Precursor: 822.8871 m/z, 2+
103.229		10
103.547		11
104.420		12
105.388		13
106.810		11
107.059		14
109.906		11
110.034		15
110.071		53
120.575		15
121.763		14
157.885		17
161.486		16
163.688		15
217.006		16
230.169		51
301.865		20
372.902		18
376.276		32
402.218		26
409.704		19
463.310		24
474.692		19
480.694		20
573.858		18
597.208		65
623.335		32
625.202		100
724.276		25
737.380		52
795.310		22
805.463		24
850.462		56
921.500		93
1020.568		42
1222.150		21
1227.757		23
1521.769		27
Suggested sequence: (tmt)-NMMAAC(cam)DPRHGR
Match probability: 60%
Competing matches: something unlisted, probability 40%
Neutral mass: 1643.760 Da
Labelled peaks: y6 = 737.380; imm(H) = 110.071; tag ion = 230.169

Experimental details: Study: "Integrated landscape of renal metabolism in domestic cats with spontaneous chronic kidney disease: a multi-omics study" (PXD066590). Material from Felis catus was analysed. Recorded for this sample: material: kidney cortex. Proteolysis: trypsin. The mass spectrometer used for acquisition was Orbitrap Fusion Lumos.